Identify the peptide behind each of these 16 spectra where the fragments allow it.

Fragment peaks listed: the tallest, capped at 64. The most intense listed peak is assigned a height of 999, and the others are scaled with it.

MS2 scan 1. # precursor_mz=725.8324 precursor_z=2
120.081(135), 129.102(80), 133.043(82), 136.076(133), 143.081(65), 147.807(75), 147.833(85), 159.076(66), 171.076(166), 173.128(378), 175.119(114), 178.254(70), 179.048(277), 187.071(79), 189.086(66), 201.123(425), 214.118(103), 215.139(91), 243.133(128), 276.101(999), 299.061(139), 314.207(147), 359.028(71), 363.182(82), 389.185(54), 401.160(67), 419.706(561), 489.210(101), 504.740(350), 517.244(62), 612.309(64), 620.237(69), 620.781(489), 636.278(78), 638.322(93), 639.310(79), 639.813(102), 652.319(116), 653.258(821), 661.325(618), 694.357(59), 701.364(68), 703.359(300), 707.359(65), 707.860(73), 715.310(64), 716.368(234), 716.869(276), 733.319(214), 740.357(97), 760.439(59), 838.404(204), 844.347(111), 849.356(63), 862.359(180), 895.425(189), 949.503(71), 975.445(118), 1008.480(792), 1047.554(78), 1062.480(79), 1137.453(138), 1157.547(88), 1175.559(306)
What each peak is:
- y1, 179.048
- y2, 276.101
- y3, 389.185
- y9, 1137.453
- b2, 201.123
- b3, 314.207
- b9, 1062.480
- b10, 1175.559
- b10-H2O, 1157.547
- a2, 173.128
- internal-DC[Carbamidomethyl]KL, 517.244
- imm C(cam), 133.043
Best match: SLLESEDC[Carbamidomethyl]KLPC[Carbamidomethyl] (confidence 0.70)

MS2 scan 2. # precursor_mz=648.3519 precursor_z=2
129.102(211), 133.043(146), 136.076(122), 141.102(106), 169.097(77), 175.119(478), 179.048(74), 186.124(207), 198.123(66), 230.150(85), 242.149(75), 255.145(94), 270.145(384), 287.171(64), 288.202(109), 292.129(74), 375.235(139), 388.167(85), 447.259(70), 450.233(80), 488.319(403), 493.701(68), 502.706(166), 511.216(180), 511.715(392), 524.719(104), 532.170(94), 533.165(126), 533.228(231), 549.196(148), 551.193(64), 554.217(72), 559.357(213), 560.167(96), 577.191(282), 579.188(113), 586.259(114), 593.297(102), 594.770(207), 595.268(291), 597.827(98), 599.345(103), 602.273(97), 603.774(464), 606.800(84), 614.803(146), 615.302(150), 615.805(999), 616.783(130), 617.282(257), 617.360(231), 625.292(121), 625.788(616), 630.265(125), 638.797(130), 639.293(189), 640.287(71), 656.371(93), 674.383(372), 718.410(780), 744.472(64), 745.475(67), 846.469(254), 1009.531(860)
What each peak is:
- y1, 175.119
- y2, 288.202
- y3, 375.235
- y4, 488.319
- y5, 617.360
- y6, 718.410
- y7, 846.469
- y8, 1009.531
- y9^2, 597.827
- b2, 287.171
- b3, 450.233
- y5-H2O, 599.345
- b2-NH3, 270.145
- imm Y, 136.076
Best match: TK[Carbamidomethyl]YQTELSLR (confidence 0.75)

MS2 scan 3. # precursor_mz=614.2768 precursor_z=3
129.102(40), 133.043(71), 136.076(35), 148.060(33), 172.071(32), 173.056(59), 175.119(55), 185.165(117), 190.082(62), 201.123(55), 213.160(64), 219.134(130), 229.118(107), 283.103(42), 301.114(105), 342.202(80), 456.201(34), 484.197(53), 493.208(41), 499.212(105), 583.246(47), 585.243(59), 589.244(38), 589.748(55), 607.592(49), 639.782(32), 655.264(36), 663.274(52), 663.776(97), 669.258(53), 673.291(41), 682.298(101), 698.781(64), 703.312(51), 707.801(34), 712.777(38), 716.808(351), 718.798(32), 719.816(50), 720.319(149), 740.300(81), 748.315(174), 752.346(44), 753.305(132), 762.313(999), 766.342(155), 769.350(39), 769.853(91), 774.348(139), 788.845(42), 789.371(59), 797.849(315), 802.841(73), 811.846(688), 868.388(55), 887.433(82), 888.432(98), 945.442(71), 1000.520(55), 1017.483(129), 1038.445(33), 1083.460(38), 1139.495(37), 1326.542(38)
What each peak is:
- y2, 219.134
- b4, 484.197
- b5, 585.243
- b9^2, 583.246
- b11^2, 682.298
- b12^2, 762.313
- b13^2, 811.846
- b14^2, 868.388
- y2-H2O, 201.123
- b11-H2O^2, 673.291
- b12-H2O^2, 753.305
- b13-H2O^2, 802.841
- a4, 456.201
- imm C(cam), 133.043
- imm Y, 136.076
Best match: VSC[Carbamidomethyl]HTTC[Carbamidomethyl]YRPTC[Carbamidomethyl]VIS (confidence 0.99)
Modifications: carbamidomethylation on C3, carbamidomethylation on C7 and carbamidomethylation on C12
Elemental formula: C75H121N23O25S3
Calculated mass: 1839.8066 Da
Share of listed intensity explained: 40%
Specificity: one end was not made by the enzyme

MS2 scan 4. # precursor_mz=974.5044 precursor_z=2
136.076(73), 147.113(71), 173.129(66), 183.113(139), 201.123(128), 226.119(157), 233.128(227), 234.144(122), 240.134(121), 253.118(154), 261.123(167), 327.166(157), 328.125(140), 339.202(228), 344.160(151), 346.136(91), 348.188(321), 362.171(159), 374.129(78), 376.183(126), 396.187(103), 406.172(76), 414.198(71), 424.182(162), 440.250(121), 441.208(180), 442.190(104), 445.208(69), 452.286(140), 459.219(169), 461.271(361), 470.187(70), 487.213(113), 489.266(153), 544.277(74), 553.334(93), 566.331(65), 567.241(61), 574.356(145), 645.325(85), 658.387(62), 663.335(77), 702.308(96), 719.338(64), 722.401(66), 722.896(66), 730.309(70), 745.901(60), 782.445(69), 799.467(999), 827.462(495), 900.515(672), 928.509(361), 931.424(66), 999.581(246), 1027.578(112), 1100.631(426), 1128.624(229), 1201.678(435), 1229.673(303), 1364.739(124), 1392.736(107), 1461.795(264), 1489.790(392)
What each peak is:
- y1, 147.113
- y2, 234.144
- y3, 348.188
- y4, 461.271
- y5, 574.356
- y7, 799.467
- y8, 900.515
- y9, 999.581
- y10, 1100.631
- y11, 1229.673
- y12, 1392.736
- y13, 1489.790
- b2, 201.123
- b5, 459.219
- b7, 719.338
- y7-NH3, 782.445
- b2-H2O, 183.113
- b3-H2O, 240.134
- b4-H2O, 327.166
- b5-H2O, 441.208
- b5-NH3, 442.190
- b7-NH3, 702.308
- b9-H2O, 931.424
- a2, 173.129
- internal-PQ, 226.119
- internal-PY-CO, 233.128
- internal-PY, 261.123
- internal-PQI, 339.202
- internal-SGSN, 346.136
- internal-TPQI, 440.250
- internal-PQII, 452.286
- internal-PQIIN, 566.331
- imm Y, 136.076
Best match: LSGSNPYT[Formyl]TVTPQIINSK (confidence 0.50); else LSGSNPYTT[Formyl]VTPQIINSK (confidence 0.30); else LSGSNPYTTVT[Formyl]PQIINSK (confidence 0.05)

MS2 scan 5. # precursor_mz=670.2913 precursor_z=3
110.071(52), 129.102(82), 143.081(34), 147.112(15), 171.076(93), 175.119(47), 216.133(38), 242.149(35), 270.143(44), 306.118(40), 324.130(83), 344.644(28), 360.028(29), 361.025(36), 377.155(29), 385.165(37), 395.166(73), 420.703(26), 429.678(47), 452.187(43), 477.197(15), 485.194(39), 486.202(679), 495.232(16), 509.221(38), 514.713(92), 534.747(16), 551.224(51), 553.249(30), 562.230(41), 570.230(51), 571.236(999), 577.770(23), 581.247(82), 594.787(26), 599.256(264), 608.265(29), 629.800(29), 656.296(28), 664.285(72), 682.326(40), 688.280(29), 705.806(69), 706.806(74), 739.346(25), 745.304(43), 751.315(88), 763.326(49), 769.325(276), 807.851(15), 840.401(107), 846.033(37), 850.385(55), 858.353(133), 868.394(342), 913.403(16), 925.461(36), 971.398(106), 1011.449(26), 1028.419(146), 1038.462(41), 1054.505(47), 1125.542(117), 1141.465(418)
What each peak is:
- y1, 175.119
- y4, 551.224
- y5, 688.280
- y5^2, 344.644
- y6, 745.304
- y7, 858.353
- y7^2, 429.678
- y8, 971.398
- y8^2, 486.202
- y9, 1028.419
- y9^2, 514.713
- y10, 1141.465
- y10^2, 571.236
- y13^2, 705.806
- y15^2, 807.851
- y17^3, 608.265
- b3, 324.130
- b4, 395.166
- b5, 452.187
- b6, 599.256
- b8, 769.325
- b8^2, 385.165
- b9, 868.394
- b11, 1038.462
- y8-H2O^2, 477.197
- y10-H2O^2, 562.230
- b3-H2O, 306.118
- b4-H2O, 377.155
- b6-H2O, 581.247
- b8-H2O, 751.315
- b9-H2O, 850.385
- a9, 840.401
- p-H2O^3, 664.285
- internal-P[Oxidation]G-CO, 143.081
- internal-P[Oxidation]G, 171.076
- internal-P[Oxidation]GV, 270.143
- imm H, 110.071
Best match: EGHAGFP[Oxidation]GVP[Oxidation]GP[Oxidation]P[Oxidation]GHSC[Carbamidomethyl]ER (confidence 0.75)

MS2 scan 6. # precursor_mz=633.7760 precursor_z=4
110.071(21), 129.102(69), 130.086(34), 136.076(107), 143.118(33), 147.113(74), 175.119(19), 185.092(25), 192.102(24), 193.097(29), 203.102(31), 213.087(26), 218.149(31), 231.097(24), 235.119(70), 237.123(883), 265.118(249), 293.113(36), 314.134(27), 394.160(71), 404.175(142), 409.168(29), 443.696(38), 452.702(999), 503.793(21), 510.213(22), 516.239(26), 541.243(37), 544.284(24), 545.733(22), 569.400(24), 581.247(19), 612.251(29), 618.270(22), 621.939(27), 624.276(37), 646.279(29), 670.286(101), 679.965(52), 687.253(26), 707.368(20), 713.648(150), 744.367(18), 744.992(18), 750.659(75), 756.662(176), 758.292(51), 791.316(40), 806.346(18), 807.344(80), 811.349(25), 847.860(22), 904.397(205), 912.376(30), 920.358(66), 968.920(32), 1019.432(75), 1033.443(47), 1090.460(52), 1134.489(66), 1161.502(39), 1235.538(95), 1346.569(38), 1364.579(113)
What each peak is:
- y1, 147.113
- y2, 218.149
- y4, 541.243
- y5, 670.286
- y6, 807.344
- y6^2, 404.175
- y7, 904.397
- y7^2, 452.702
- y8, 1019.432
- y8^2, 510.213
- y9, 1090.460
- y9^2, 545.733
- y10, 1161.502
- y10^2, 581.247
- y14^2, 847.860
- y15^2, 912.376
- y16^2, 968.920
- y16^3, 646.279
- y17^3, 679.965
- y18^3, 713.648
- y19^2, 1134.489
- y19^3, 756.662
- b2, 265.118
- b3, 394.160
- y1-H2O, 129.102
- y1-NH3, 130.086
- y7-H2O^2, 443.696
- a2, 237.123
- internal-DP-CO, 185.092
- internal-TT, 203.102
- internal-DP, 213.087
- internal-ET, 231.097
- internal-PH, 235.119
- internal-YE, 293.113
- internal-PHEC[Carbamidomethyl]Y, 687.253
- internal-PHEC[Carbamidomethyl]YA, 758.292
- imm H, 110.071
- imm Y, 136.076
Best match: TYETTLEK[Methyl]C[Carbamidomethyl]C[Carbamidomethyl]AAADPHEC[Carbamidomethyl]YAK (confidence 0.85)
Modifications: methylation on K8, carbamidomethylation on C9, carbamidomethylation on C10 and carbamidomethylation on C18
Elemental formula: C106H162N28O38S3
Calculated mass: 2531.0767 Da
Share of listed intensity explained: 82%

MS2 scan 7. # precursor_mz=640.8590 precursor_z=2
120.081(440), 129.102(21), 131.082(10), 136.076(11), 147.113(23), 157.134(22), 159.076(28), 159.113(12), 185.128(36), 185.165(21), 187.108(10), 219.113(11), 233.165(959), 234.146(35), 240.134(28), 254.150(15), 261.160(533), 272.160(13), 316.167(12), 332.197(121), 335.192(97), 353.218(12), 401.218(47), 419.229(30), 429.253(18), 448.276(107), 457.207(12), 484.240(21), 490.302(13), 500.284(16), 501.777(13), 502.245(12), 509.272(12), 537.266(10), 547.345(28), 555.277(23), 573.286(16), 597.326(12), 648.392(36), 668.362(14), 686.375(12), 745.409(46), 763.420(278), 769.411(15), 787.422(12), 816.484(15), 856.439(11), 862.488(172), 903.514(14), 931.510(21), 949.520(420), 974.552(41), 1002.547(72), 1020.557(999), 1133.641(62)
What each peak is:
- y1, 147.113
- y2, 234.146
- y3, 335.192
- y4, 448.276
- y5, 547.345
- y6, 648.392
- y7, 763.420
- y8, 862.488
- y9, 949.520
- y10, 1020.557
- y11, 1133.641
- b2, 261.160
- b3, 332.197
- b4, 419.229
- y1-H2O, 129.102
- y7-H2O, 745.409
- y9-H2O, 931.510
- y10-H2O, 1002.547
- y10-H2O^2, 501.777
- b4-H2O, 401.218
- b5-H2O, 500.284
- a2, 233.165
- internal-AS-CO, 131.082
- internal-LA-CO, 157.134
- internal-AS, 159.076
- internal-SV-CO, 159.113
- internal-LA, 185.128
- internal-SV, 187.108
- internal-LAS-H2O, 254.150
- internal-LAS, 272.160
- imm F, 120.081
Best match: FLASVS[Formyl]TVLTSK (confidence 0.85)
Modifications: formylation on S6
Elemental formula: C58H97N13O19
Calculated mass: 1279.7024 Da
Share of listed intensity explained: 93%

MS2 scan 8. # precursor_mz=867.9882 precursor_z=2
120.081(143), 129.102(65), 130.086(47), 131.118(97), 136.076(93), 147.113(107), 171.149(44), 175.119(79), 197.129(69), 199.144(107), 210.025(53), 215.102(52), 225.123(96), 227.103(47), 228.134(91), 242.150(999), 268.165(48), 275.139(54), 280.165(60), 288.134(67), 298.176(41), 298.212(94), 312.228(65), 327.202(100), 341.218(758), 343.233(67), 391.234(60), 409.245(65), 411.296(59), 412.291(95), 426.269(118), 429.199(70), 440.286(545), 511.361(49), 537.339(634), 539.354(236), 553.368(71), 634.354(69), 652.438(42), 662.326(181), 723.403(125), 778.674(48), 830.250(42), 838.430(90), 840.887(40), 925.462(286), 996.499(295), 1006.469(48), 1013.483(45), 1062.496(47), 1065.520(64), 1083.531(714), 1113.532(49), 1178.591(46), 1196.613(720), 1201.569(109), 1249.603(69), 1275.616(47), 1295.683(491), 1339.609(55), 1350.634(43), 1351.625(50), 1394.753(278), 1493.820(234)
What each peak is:
- y1, 147.113
- y3, 343.233
- y5, 537.339
- y7, 723.403
- y8, 838.430
- y9, 925.462
- y10, 996.499
- y11, 1083.531
- y12, 1196.613
- y14, 1394.753
- y15, 1493.820
- b2, 242.150
- b3, 341.218
- b4, 440.286
- b5, 539.354
- b6, 652.438
- b13, 1295.683
- y1-H2O, 129.102
- y1-NH3, 130.086
- y6-H2O, 634.354
- y11-H2O, 1065.520
- b2-NH3, 225.123
- a4, 412.291
- a5, 511.361
- internal-VV-CO, 171.149
- internal-PV, 197.129
- internal-VV, 199.144
- internal-QV, 228.134
- internal-VVV, 298.212
- internal-VVL, 312.228
- internal-QVV, 327.202
- internal-PPPV, 391.234
- internal-VVVL, 411.296
- internal-QVVV, 426.269
Best match: IQVVVLSASDAS[Formyl]PPPVK (confidence 0.90)
Modifications: formylation on S12
Elemental formula: C78H131N19O25
Calculated mass: 1733.9564 Da
Share of listed intensity explained: 80%

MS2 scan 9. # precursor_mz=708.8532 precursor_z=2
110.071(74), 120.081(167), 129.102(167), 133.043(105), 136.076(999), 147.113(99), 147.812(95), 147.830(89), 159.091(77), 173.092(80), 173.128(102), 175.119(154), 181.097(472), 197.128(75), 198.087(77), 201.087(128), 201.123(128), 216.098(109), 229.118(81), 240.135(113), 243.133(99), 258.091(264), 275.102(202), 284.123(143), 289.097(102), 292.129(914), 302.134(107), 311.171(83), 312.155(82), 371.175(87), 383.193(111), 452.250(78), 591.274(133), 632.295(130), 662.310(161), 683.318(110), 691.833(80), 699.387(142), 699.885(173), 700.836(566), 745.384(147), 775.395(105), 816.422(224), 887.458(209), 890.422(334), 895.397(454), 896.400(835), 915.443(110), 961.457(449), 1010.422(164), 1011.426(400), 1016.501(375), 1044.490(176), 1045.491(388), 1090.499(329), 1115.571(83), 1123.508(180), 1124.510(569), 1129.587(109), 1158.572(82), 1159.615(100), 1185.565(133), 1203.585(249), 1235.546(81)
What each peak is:
- y1, 175.119
- y5, 632.295
- y6, 745.384
- y7, 816.422
- y8, 887.458
- y9, 1016.501
- y10, 1115.571
- b2, 201.087
- b3, 302.134
- b3-H2O, 284.123
- b4-H2O, 383.193
- a2, 173.092
Best match: AETVQ[Deamidated]AALEEAQR (confidence 0.90)
Modifications: deamidation on Q5
Elemental formula: C58H97N17O24
Calculated mass: 1415.6892 Da
Share of listed intensity explained: 14%

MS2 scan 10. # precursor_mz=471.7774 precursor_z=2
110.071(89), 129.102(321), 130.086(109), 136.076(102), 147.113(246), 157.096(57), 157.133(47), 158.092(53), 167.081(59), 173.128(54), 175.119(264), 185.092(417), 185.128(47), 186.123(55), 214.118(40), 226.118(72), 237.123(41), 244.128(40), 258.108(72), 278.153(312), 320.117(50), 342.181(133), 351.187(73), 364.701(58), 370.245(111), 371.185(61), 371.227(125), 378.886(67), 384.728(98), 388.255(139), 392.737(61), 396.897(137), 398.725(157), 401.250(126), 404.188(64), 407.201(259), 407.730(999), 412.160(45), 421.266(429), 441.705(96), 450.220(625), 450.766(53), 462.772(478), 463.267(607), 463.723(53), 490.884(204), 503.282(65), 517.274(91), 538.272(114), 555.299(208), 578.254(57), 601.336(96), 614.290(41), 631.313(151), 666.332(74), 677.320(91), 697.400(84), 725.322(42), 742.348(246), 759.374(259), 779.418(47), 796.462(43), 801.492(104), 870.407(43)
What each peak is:
- y1, 147.113
- y3, 388.255
- y4, 503.282
- b4, 555.299
- b4^2, 278.153
- b5^2, 342.181
- b6^2, 398.725
- y1-H2O, 129.102
- y1-NH3, 130.086
- y3-H2O, 370.245
- y3-NH3, 371.227
- b4-NH3, 538.272
- b5-NH3, 666.332
- b6-NH3, 779.418
- p-H2O^2, 462.772
- p-NH3^2, 463.267
Best match: [Formyl]-RRVDQLK (confidence 0.80)

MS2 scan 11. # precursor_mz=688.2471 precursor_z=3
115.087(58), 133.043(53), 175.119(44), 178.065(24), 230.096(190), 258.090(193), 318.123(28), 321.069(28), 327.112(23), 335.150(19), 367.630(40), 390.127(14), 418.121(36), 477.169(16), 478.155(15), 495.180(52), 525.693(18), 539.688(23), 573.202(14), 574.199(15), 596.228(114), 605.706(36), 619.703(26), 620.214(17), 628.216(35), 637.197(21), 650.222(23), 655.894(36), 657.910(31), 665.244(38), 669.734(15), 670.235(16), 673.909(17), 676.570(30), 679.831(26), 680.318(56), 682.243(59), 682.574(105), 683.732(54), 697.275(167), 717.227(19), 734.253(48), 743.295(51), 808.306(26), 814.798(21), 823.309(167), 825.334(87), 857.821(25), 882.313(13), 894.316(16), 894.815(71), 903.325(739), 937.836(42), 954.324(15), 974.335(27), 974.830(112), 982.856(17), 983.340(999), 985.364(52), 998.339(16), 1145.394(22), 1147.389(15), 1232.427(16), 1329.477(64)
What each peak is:
- y1, 175.119
- y2, 335.150
- y3, 495.180
- y4, 596.228
- y5, 697.275
- y6, 825.334
- y7, 985.364
- y8, 1145.394
- y8^2, 573.202
- y9, 1232.427
- y10, 1329.477
- y10^2, 665.244
- b6, 734.253
- y2-NH3, 318.123
- y3-H2O, 477.169
- y3-NH3, 478.155
- y6-NH3, 808.306
- b6-NH3, 717.227
- p-H2O^3, 682.243
- p-NH3^3, 682.574
- imm C(cam), 133.043
Best match: QPTC[Carbamidomethyl]C[Carbamidomethyl]SPSC[Carbamidomethyl]C[Carbamidomethyl]QTTC[Carbamidomethyl]C[Carbamidomethyl]R (confidence 0.99)
Modifications: carbamidomethylation on C4, carbamidomethylation on C5, carbamidomethylation on C9, carbamidomethylation on C10, carbamidomethylation on C14 and carbamidomethylation on C15
Elemental formula: C74H123N27O30S6
Calculated mass: 2061.7253 Da
Share of listed intensity explained: 23%
Specificity: one end was not made by the enzyme

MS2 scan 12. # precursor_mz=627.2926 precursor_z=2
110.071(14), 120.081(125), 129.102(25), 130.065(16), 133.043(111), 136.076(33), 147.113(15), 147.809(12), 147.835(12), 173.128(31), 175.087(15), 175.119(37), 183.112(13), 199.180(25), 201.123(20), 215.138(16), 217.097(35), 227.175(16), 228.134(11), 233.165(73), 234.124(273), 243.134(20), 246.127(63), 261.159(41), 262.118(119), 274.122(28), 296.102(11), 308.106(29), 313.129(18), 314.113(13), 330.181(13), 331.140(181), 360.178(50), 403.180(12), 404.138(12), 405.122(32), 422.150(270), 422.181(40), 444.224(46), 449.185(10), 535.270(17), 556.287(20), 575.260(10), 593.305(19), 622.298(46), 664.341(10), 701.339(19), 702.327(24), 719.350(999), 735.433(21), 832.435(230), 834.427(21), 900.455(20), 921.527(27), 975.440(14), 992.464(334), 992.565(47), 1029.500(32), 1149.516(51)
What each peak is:
- y1, 175.119
- y3, 422.181
- y4, 535.270
- y5, 622.298
- y6, 719.350
- y6^2, 360.178
- y7, 832.435
- y8, 992.464
- b2, 262.118
- b3, 422.150
- y6-H2O, 701.339
- y6-NH3, 702.327
- y8-NH3, 975.440
- b3-H2O, 404.138
- b3-NH3, 405.122
- a2, 234.124
- internal-SL-CO, 173.128
- internal-SL-H2O, 183.112
- internal-SL, 201.123
- internal-C[Carbamidomethyl]L-CO, 246.127
- internal-C[Carbamidomethyl]L, 274.122
- internal-FC[Carbamidomethyl], 308.106
- imm F, 120.081
- imm C(cam), 133.043
Best match: NFC[Carbamidomethyl]LPSLSC[Carbamidomethyl]R (confidence 0.99)
Modifications: carbamidomethylation on C3 and carbamidomethylation on C9
Elemental formula: C52H84N16O16S2
Calculated mass: 1252.5693 Da
Share of listed intensity explained: 75%
Specificity: one end was not made by the enzyme

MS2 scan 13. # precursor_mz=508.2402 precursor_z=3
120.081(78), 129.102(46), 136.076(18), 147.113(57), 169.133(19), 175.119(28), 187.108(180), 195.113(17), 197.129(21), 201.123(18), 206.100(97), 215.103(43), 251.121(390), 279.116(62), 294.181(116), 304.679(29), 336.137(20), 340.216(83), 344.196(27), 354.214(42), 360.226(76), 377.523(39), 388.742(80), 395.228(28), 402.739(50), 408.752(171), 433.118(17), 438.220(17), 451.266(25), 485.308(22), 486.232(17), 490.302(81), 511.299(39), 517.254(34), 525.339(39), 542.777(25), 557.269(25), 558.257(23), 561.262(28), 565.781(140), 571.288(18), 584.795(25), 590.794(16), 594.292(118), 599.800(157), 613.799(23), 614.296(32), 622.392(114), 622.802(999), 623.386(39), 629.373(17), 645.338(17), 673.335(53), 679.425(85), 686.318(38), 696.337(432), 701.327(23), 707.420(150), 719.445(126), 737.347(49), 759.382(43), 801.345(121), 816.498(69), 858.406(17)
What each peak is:
- y1, 175.119
- y5, 561.262
- y8^2, 438.220
- y10^2, 517.254
- y11^2, 565.781
- y12^2, 594.292
- y13^2, 622.802
- y14^2, 696.337
- b2, 279.116
- b3, 336.137
- y8-NH3, 858.406
- y11-NH3^2, 557.269
- y13-H2O^2, 613.799
- a2, 251.121
- imm F, 120.081
- y13-H2O^2 iso1, 614.296
Best match: MFGGPGTASRPS[Formyl]SSR (confidence 0.30); else MFGGPGTASRPSS[Formyl]SR (confidence 0.30); else MFGGPGTASRPSSS[Formyl]R (confidence 0.30)

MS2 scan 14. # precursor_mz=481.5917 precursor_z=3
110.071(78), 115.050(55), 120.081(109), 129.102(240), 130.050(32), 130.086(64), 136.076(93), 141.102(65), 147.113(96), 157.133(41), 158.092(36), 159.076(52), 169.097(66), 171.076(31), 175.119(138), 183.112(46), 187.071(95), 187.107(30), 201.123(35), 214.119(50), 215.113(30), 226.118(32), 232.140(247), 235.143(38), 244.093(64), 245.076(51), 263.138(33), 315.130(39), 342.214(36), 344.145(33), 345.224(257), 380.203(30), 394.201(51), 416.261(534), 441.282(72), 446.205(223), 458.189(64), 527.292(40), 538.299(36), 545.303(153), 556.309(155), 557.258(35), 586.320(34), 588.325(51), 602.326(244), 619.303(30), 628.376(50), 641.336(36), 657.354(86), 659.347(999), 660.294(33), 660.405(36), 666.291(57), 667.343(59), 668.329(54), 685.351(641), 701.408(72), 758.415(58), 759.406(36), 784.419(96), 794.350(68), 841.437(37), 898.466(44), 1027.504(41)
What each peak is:
- y1, 175.119
- y2, 232.140
- y3, 345.224
- y4, 416.261
- y5, 545.303
- y6, 602.326
- y7, 659.347
- y8, 758.415
- b3, 342.214
- b4, 441.282
- b5, 556.309
- b6, 685.351
- b7, 784.419
- b8, 841.437
- b9, 898.466
- b10, 1027.504
- y1-NH3, 158.092
- y2-NH3, 215.113
- y5-H2O, 527.292
- y7-H2O, 641.336
- b5-H2O, 538.299
- b6-H2O, 667.343
- b6-NH3, 668.329
- a6, 657.354
- internal-GG, 115.050
- internal-GE-CO, 159.076
- internal-GE, 187.071
- internal-VN, 214.119
- internal-GGE, 244.093
- internal-DE, 245.076
- internal-GGEA, 315.130
- internal-VDE, 344.145
- internal-NVDE, 458.189
Best match: KVNVDEVGGEALGR (confidence 0.99)
Modifications: none
Elemental formula: C60H103N19O22
Calculated mass: 1441.7525 Da
Share of listed intensity explained: 71%
Specificity: one end was not made by the enzyme

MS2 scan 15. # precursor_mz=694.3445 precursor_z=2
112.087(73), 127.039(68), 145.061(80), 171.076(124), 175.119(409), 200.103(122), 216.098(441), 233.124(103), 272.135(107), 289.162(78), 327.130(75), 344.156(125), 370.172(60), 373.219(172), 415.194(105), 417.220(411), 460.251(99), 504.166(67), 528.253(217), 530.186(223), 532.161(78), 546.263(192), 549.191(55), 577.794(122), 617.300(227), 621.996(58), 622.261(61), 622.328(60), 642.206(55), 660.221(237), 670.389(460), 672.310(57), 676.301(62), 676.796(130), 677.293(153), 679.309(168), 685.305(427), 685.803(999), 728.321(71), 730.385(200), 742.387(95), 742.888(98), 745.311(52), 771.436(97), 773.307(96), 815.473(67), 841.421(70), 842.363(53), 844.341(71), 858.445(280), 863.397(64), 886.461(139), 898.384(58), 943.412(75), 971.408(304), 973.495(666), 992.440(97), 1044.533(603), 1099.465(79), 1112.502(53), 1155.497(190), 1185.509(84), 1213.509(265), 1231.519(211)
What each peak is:
- y1, 175.119
- y3, 373.219
- y4, 460.251
- y6, 670.389
- y7, 771.436
- y8, 886.461
- y9, 973.495
- y10, 1044.533
- b2, 145.061
- b3, 216.098
- b4, 344.156
- b5, 415.194
- y11-H2O^2, 577.794
- b4-NH3, 327.130
- imm R-NH3, 112.087
Best match: SGAQASS[Formyl]TPLSPTR (confidence 0.85)
Modifications: formylation on S7
Elemental formula: C56H94N18O23
Calculated mass: 1386.6739 Da
Share of listed intensity explained: 34%

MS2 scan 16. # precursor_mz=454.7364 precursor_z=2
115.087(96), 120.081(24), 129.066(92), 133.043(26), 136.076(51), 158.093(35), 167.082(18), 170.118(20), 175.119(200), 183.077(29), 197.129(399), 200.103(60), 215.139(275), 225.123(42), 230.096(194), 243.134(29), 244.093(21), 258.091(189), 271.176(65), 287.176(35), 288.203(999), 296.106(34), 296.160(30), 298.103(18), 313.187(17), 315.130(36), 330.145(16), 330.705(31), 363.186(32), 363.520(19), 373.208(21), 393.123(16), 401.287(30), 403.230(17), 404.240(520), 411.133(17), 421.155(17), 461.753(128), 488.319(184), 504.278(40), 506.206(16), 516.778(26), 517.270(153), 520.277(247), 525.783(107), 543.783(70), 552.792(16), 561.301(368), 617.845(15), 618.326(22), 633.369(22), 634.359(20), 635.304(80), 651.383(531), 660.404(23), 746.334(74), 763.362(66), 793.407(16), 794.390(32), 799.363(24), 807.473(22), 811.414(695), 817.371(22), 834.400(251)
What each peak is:
- y1, 175.119
- y2, 288.203
- y3, 401.287
- y4, 488.319
- y5, 651.383
- y6, 811.414
- b2, 258.091
- b3, 421.155
- y1-NH3, 158.093
- y2-NH3, 271.176
- y5-H2O, 633.369
- y5-NH3, 634.359
- y6-H2O, 793.407
- y6-NH3, 794.390
- a2, 230.096
- internal-C[Carbamidomethyl]YS-H2O, 393.123
- internal-C[Carbamidomethyl]YS, 411.133
- imm C(cam), 133.043
- imm Y, 136.076
Best match: PC[Carbamidomethyl]YSILR (confidence 0.99)
Modifications: carbamidomethylation on C2
Elemental formula: C40H65N11O11S
Calculated mass: 907.4586 Da
Share of listed intensity explained: 47%

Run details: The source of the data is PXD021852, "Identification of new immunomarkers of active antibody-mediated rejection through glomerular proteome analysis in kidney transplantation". The sample was taken from Homo sapiens. The digestion used trypsin. Tandem mass spectra were obtained on Orbitrap Fusion Lumos.